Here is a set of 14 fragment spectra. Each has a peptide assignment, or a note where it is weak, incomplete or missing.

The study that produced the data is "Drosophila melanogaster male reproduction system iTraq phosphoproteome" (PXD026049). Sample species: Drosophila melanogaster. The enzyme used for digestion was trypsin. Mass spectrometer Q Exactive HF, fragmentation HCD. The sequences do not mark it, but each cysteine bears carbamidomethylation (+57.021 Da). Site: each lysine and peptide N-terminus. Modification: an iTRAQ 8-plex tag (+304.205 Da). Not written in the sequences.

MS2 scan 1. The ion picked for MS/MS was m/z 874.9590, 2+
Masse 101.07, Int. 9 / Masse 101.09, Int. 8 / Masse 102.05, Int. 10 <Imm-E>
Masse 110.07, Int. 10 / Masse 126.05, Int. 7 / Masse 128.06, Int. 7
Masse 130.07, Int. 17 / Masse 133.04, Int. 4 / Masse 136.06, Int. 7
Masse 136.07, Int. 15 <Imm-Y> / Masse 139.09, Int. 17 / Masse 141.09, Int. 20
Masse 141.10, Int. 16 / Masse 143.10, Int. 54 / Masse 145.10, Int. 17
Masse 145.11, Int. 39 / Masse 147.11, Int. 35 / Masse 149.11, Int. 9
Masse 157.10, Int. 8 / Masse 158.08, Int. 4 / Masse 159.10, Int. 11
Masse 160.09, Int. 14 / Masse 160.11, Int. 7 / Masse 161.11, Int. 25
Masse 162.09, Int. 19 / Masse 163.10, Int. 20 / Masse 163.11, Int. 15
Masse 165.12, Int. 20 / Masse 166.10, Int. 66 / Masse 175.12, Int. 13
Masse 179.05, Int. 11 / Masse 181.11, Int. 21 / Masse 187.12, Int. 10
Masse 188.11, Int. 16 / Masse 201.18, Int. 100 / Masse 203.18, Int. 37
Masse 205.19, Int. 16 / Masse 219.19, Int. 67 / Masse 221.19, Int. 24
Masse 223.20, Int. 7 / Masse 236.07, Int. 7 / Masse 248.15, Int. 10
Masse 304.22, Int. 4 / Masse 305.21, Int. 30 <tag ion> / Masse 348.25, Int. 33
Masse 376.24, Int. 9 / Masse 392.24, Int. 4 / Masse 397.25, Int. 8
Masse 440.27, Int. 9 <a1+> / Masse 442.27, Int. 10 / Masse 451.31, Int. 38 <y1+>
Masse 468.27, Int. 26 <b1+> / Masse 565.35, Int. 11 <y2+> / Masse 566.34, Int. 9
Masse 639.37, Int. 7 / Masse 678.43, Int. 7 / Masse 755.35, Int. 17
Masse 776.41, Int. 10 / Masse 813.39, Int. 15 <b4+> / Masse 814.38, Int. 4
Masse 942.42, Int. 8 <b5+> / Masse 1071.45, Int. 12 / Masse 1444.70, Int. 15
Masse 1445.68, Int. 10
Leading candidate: YTEDEELNK
Match probability: 0.90
Also possible: none
Calculated monoisotopic mass: 1747.9090 Da | Species: Drosophila melanogaster | Precursor neutral mass: 1747.903 Da

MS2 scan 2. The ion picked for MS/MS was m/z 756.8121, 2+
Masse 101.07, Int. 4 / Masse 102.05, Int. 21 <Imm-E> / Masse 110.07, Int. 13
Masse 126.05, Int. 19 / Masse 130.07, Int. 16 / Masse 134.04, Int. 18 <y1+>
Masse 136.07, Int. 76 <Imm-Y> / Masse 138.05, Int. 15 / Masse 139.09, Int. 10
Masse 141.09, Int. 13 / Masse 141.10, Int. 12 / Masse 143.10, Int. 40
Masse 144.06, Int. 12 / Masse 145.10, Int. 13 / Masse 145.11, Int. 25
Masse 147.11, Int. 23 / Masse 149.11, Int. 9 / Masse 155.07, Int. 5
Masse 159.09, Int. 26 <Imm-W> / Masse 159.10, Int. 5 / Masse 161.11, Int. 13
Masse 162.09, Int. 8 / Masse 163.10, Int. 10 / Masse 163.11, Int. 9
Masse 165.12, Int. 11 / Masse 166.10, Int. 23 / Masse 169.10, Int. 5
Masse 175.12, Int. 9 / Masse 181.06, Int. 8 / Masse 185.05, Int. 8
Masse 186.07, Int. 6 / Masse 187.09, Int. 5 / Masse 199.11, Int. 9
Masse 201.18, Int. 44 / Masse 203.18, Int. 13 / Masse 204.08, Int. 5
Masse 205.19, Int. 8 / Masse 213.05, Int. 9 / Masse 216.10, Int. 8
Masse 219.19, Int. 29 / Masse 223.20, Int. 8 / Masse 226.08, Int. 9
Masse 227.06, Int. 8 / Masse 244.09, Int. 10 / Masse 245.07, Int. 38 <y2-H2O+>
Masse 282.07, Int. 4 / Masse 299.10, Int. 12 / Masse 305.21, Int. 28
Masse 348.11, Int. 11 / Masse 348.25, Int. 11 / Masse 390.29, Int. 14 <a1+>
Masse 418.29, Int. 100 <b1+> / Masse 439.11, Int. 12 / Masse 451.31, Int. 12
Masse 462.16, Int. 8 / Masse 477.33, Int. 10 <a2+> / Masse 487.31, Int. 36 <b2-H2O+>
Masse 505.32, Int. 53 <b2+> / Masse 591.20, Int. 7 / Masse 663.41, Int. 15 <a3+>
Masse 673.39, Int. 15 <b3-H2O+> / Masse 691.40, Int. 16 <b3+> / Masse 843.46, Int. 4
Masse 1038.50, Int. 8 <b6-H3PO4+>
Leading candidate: LSWYS[Phospho]DNED
Match probability: 0.90
Also possible: none
Calculated monoisotopic mass: 1511.6124 Da | Species: Drosophila melanogaster | Precursor neutral mass: 1511.610 Da

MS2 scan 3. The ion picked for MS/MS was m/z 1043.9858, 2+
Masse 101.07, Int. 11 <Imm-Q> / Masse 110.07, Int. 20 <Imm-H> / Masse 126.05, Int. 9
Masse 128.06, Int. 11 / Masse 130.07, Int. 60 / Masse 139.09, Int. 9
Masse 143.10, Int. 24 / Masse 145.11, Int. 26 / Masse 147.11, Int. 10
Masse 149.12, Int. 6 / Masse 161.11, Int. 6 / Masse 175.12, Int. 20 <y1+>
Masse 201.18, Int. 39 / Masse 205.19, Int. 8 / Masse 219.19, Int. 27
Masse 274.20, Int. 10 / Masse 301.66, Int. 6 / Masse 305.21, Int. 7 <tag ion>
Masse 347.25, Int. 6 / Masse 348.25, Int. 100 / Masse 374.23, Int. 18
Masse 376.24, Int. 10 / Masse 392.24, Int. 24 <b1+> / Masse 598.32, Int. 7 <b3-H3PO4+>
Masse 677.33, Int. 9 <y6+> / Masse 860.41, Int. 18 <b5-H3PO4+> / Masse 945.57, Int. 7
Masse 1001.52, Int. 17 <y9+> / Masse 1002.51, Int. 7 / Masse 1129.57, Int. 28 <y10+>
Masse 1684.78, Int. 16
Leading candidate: SHS[Phospho]FDQPQVGMSVQR
Match probability: 0.75
Also possible: S[Phospho]HSFDQPQVGMSVQR 0.15
These differ only in where the modification sits.
Species: Drosophila melanogaster | Precursor neutral mass: 2085.957 Da

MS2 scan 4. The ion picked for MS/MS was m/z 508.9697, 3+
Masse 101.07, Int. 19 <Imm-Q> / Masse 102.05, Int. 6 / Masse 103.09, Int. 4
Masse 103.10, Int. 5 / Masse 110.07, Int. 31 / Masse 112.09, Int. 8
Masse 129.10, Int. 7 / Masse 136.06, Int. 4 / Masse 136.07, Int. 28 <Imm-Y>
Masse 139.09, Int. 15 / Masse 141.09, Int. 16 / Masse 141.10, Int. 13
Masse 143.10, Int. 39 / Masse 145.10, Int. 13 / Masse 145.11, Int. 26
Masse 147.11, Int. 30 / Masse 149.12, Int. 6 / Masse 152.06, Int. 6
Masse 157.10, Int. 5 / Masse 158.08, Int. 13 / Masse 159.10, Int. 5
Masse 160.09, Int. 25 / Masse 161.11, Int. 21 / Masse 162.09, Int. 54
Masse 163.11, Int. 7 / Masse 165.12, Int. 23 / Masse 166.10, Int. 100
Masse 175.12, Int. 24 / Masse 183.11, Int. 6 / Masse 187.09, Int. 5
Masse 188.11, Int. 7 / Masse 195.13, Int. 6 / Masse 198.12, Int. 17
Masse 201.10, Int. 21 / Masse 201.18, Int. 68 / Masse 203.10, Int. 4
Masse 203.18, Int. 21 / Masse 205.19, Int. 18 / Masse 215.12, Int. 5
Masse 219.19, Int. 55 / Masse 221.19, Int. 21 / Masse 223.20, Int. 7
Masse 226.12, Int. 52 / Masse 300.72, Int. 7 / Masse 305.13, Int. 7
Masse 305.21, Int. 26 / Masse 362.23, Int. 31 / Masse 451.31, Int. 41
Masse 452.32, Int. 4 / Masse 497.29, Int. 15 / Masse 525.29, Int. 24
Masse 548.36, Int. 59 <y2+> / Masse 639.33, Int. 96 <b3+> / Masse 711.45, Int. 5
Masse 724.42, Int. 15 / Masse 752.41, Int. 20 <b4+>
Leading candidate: GYNLPQPK
Match probability: 0.80
Also possible: none
Precursor neutral mass: 1523.887 Da

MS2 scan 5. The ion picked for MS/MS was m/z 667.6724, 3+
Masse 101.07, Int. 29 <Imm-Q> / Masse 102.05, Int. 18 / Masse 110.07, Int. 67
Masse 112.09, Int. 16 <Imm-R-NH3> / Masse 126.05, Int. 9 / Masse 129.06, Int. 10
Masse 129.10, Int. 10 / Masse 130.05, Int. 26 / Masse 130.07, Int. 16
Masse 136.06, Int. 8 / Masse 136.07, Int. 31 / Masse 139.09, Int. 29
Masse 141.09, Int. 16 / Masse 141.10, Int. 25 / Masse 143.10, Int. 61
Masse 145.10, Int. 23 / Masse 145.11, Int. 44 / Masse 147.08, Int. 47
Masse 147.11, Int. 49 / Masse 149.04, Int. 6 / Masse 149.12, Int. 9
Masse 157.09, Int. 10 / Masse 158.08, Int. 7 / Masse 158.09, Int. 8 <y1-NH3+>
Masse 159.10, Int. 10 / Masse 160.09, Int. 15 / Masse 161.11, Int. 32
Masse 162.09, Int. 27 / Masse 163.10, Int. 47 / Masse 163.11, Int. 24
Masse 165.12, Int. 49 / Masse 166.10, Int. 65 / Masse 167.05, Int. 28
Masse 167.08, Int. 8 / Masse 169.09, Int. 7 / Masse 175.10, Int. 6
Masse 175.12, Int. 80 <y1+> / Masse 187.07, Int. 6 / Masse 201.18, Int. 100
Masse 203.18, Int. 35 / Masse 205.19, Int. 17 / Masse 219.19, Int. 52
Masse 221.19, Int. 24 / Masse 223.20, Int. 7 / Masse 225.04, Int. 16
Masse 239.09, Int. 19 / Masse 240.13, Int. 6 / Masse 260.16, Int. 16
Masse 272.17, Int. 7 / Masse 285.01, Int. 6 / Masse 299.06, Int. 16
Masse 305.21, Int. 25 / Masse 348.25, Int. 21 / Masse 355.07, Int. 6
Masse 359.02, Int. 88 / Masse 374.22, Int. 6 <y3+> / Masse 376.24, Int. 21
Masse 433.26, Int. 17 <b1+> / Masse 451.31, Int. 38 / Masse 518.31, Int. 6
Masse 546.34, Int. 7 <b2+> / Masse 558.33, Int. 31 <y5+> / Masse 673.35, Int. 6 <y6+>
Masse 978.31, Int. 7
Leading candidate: QLGTRSS[Phospho]DVDALAQR
Match probability: 0.40
Also possible: QLGTRS[Phospho]SDVDALAQR 0.25; QLGT[Phospho]RSSDVDALAQR 0.25
These differ only in where the modification sits.
Species: Drosophila melanogaster | Precursor neutral mass: 1999.995 Da

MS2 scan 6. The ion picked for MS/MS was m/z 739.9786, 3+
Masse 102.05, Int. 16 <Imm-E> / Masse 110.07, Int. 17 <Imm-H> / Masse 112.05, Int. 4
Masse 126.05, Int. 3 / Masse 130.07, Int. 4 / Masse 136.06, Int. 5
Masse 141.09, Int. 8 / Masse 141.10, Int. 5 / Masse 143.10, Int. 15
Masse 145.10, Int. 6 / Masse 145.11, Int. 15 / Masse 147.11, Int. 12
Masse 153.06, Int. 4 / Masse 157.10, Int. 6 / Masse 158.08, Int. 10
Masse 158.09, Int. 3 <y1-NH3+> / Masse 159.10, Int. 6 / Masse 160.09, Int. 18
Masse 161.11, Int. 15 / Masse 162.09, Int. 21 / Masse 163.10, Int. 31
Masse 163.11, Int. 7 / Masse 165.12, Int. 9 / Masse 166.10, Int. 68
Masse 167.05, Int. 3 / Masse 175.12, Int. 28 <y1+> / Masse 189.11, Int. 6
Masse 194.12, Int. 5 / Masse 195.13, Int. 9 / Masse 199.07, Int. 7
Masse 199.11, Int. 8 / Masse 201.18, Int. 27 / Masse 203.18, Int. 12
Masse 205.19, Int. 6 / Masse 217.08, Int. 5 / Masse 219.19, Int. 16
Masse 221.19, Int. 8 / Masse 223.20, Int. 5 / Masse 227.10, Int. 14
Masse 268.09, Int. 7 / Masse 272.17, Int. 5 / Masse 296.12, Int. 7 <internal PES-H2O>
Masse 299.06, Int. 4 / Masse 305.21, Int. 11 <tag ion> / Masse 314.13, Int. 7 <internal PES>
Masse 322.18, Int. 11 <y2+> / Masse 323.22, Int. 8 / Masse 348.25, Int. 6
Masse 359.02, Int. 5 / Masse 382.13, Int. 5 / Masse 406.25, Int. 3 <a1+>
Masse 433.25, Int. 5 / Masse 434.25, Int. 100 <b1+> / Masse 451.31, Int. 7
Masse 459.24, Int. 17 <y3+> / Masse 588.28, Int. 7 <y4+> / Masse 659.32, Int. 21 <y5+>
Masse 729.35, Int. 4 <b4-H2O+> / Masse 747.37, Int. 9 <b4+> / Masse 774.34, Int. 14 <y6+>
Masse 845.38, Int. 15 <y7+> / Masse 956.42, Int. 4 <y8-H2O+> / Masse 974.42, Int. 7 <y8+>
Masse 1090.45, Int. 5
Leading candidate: EPESST[Phospho]DNEADAEHFR
Match probability: 0.50
Also possible: EPESS[Phospho]TDNEADAEHFR 0.40; EPES[Phospho]STDNEADAEHFR 0.10
These differ only in where the modification sits.
Species: Drosophila melanogaster | Precursor neutral mass: 2216.914 Da

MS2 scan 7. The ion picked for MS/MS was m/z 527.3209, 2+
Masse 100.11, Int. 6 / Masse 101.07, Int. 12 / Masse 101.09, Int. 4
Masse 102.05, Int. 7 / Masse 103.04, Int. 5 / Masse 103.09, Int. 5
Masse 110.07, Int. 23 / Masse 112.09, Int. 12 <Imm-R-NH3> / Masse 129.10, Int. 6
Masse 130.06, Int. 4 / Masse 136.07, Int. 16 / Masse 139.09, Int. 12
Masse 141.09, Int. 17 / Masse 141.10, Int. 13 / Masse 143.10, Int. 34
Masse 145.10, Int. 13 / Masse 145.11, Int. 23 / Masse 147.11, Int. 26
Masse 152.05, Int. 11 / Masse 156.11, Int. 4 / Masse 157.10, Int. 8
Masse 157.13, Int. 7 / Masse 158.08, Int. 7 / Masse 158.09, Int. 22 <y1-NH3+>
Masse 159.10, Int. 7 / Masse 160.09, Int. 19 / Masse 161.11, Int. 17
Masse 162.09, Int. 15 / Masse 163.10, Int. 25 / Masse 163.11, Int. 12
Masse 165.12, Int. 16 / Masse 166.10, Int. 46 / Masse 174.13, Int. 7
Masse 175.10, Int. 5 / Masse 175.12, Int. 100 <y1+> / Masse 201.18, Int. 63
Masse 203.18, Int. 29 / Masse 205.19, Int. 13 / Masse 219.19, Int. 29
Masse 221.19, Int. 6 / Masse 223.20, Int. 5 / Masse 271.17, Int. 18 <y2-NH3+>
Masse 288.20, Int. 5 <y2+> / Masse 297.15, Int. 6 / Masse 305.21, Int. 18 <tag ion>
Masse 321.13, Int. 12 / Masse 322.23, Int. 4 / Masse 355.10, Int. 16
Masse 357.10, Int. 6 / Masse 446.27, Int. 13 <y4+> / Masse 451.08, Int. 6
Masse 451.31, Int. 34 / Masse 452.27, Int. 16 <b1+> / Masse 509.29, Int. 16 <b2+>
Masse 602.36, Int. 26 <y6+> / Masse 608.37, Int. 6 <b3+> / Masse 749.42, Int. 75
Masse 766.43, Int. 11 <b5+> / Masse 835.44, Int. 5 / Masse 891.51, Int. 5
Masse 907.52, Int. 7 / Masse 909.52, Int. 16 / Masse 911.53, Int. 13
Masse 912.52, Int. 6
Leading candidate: FGVSALR
Match probability: 0.95
Also possible: none
Calculated monoisotopic mass: 1052.6285 Da | Species: Drosophila melanogaster | Precursor neutral mass: 1052.627 Da

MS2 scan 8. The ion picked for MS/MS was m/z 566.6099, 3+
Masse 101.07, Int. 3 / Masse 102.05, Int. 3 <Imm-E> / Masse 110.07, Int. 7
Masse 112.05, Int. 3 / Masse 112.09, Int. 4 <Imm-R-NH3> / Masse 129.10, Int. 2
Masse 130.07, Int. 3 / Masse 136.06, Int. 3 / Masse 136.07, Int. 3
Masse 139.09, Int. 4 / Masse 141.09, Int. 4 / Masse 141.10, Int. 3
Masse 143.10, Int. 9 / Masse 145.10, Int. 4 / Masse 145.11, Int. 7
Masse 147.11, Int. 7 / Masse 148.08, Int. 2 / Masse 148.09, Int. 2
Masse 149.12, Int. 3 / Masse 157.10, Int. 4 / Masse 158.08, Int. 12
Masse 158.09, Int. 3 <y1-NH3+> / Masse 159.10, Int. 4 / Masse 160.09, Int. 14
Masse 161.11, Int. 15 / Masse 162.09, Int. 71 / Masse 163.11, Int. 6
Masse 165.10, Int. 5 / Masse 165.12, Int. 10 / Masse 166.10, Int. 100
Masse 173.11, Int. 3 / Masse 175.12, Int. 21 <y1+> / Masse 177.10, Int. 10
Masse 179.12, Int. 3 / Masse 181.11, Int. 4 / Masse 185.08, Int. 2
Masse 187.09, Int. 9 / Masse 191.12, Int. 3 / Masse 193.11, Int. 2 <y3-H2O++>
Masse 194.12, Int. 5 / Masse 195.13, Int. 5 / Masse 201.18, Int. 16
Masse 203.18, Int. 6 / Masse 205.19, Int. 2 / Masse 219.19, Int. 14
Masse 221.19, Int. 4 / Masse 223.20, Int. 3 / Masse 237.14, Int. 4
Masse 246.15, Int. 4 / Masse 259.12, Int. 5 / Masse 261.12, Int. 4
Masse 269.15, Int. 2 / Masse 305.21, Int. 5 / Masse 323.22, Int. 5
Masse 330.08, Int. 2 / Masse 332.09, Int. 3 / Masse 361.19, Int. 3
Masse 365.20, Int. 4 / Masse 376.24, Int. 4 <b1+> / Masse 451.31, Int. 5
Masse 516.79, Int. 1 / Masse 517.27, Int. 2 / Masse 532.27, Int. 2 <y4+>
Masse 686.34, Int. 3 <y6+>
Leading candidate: ATS[Phospho]PDRPGELDR
Match probability: 0.65
Also possible: AT[Phospho]SPDRPGELDR 0.20
These differ only in where the modification sits.
Species: Drosophila melanogaster | Precursor neutral mass: 1696.808 Da

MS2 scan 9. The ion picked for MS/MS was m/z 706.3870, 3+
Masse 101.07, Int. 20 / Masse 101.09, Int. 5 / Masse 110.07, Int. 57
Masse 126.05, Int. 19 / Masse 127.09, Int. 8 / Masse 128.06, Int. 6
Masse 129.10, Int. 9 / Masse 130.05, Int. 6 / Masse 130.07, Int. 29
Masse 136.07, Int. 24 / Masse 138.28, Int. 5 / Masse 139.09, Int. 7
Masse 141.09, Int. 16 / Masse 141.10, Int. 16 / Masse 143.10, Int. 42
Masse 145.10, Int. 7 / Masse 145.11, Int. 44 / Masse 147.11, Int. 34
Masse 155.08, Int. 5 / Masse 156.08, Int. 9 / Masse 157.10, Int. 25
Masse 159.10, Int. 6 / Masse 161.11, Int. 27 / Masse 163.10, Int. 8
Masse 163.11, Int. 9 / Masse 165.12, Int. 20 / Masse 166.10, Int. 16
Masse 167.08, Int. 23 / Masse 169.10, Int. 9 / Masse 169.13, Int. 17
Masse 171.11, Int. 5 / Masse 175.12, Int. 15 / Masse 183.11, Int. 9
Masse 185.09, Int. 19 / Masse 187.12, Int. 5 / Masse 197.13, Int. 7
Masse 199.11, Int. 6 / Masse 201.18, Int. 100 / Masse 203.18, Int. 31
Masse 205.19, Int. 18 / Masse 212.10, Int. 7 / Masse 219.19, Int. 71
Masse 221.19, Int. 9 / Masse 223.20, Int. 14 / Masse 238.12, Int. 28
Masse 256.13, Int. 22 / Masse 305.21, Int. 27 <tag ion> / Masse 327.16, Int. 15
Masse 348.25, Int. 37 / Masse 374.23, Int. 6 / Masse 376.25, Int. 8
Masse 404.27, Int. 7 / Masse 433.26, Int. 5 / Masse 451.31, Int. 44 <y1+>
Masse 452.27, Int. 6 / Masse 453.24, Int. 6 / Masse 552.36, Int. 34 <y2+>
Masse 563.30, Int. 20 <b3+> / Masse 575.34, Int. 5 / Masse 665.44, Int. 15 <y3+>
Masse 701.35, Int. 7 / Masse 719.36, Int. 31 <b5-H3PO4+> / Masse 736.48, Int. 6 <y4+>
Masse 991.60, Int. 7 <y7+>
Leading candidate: SGNSS[Phospho]PVLPSAALTK
Match probability: 0.70
Also possible: SGNS[Phospho]SPVLPSAALTK 0.20
These differ only in where the modification sits.
Species: Drosophila melanogaster | Precursor neutral mass: 2116.139 Da

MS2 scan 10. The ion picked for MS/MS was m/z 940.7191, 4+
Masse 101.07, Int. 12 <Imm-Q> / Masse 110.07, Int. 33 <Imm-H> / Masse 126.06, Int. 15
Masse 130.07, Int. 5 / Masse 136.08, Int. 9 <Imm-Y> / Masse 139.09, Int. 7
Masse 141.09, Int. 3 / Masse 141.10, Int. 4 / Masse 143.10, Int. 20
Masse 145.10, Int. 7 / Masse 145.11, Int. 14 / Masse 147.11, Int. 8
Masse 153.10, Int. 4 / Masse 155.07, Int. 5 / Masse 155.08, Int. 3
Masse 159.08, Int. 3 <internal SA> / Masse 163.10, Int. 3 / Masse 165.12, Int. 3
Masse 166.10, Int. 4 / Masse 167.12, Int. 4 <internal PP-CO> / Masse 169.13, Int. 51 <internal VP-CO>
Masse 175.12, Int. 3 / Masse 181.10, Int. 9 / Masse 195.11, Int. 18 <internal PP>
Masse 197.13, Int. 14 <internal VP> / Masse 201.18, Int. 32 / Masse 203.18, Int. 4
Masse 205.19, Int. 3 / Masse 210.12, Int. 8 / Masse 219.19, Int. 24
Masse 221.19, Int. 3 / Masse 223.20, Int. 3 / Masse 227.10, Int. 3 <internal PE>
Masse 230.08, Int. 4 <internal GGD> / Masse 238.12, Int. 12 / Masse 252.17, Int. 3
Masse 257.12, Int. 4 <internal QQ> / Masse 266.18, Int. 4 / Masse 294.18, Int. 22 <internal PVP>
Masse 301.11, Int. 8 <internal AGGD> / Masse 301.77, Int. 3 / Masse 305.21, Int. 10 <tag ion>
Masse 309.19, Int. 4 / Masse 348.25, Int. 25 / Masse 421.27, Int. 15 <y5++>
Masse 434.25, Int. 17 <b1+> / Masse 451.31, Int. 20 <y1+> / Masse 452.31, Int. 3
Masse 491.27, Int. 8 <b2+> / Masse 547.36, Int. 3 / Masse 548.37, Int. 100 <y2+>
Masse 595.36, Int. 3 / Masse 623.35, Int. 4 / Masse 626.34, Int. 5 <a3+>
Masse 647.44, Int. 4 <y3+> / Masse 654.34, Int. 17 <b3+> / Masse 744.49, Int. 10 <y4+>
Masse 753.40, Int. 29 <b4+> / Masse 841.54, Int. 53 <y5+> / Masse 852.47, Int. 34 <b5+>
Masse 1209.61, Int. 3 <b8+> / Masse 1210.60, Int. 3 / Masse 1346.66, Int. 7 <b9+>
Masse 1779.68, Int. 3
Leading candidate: EGYVVPEMHPSANAAQQAGGDAGT[Phospho]PVPPVPK
Match probability: 0.70
Also possible: EGYVVPEMHPS[Phospho]ANAAQQAGGDAGTPVPPVPK 0.20
These differ only in where the modification sits.
Precursor neutral mass: 3758.847 Da

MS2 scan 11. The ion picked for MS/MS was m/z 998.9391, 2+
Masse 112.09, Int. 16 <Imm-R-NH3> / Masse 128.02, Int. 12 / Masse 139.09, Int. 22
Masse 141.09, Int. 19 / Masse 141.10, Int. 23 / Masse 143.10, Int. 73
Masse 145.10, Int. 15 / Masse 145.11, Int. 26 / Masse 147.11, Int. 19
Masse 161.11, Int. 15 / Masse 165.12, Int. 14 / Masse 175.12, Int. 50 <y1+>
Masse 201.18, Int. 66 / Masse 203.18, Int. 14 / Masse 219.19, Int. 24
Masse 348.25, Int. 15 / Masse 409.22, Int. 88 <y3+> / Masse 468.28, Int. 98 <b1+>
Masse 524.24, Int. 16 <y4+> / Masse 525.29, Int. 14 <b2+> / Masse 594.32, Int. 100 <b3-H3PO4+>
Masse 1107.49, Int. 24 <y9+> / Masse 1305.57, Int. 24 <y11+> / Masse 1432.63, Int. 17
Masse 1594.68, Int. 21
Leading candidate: YGS[Phospho]PTPHGYEDFSR
Match probability: 0.98
Also possible: none
Calculated monoisotopic mass: 1995.8671 Da | Species: Drosophila melanogaster | Precursor neutral mass: 1995.864 Da

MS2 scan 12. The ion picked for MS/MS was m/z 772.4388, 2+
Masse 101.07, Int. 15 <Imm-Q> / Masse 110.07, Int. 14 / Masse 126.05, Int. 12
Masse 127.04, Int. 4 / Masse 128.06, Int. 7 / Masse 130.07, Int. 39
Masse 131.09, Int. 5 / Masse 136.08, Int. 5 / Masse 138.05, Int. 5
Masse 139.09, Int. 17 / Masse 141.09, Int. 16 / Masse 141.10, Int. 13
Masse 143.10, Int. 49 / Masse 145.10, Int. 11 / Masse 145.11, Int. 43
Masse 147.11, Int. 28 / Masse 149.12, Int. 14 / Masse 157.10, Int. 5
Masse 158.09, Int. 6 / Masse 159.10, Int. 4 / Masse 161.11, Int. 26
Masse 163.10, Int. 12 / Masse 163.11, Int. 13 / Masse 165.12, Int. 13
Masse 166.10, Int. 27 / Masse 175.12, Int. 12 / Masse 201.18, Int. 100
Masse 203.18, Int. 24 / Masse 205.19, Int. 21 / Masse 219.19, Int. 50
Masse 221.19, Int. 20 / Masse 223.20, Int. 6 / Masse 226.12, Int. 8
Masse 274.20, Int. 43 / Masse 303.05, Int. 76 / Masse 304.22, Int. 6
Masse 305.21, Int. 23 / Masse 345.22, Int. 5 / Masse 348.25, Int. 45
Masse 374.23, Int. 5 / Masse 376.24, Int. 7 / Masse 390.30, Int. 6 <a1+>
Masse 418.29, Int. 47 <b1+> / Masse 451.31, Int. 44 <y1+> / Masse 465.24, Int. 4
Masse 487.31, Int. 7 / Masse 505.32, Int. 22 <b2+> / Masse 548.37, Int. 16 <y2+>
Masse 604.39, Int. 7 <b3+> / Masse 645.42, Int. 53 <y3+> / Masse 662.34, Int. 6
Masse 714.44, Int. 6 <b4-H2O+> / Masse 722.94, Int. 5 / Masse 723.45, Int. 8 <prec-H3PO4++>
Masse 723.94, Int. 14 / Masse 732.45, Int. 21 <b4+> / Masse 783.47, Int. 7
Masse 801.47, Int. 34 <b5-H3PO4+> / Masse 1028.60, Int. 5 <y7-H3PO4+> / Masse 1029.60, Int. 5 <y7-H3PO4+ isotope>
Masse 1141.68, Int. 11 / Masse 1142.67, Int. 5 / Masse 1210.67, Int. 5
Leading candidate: LSVQS[Phospho]PPK
Match probability: 0.99
Also possible: none
Calculated monoisotopic mass: 1542.8632 Da | Species: Drosophila melanogaster | Precursor neutral mass: 1542.863 Da

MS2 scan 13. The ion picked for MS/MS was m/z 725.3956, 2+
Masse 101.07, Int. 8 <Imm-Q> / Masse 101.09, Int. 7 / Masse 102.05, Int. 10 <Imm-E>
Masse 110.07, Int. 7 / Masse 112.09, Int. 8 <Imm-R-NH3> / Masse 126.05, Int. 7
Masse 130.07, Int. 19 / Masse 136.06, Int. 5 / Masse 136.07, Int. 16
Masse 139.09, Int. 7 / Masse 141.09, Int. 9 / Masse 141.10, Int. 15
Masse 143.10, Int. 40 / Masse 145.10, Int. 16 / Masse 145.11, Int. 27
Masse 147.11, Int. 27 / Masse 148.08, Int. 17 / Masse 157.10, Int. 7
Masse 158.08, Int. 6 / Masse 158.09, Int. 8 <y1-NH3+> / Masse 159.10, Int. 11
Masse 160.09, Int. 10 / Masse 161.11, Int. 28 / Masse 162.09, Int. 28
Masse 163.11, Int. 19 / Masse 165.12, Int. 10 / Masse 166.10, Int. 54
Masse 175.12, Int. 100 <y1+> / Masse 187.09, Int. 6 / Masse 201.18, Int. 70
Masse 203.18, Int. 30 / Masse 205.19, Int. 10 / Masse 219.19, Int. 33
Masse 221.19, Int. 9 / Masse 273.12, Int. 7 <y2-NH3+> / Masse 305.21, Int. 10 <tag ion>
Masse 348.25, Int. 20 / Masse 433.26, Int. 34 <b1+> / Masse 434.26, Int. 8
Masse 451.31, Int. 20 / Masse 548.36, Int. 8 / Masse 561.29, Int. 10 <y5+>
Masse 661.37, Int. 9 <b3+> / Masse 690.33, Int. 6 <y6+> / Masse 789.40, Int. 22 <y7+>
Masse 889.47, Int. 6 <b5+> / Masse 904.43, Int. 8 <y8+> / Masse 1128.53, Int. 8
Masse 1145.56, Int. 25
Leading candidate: QIDVETVADR
Match probability: 0.99
Also possible: none
Calculated monoisotopic mass: 1448.7778 Da | Species: Drosophila melanogaster | Precursor neutral mass: 1448.777 Da

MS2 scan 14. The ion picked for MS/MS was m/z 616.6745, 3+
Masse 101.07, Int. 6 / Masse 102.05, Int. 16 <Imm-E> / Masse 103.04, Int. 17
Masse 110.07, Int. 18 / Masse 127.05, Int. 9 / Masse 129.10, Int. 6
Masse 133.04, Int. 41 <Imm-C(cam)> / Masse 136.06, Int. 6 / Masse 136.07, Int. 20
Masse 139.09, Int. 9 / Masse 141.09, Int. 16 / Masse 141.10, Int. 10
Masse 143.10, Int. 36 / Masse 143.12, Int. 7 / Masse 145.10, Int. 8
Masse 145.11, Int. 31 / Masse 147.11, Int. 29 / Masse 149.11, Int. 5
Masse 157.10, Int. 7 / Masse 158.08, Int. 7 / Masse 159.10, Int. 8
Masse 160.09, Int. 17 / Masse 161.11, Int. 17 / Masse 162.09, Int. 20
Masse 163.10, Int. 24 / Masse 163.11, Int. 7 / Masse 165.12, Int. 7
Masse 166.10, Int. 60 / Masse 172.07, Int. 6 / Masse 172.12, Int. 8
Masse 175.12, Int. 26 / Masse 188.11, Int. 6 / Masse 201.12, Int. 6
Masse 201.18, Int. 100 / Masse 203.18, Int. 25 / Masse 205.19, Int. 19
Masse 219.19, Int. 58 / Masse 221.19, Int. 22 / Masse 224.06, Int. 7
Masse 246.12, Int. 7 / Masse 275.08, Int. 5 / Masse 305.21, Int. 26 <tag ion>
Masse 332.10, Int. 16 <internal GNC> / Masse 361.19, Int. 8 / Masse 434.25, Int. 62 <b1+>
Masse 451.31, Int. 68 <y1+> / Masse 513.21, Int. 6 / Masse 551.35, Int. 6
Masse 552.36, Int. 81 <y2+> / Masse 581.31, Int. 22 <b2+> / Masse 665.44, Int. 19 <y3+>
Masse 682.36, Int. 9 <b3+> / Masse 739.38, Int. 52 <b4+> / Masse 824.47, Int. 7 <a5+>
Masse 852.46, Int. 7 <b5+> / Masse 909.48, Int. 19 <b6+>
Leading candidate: EFTGLGNCLTK
Match probability: 0.99
Also possible: none
Calculated monoisotopic mass: 1847.0072 Da | Species: Drosophila melanogaster | Precursor neutral mass: 1847.002 Da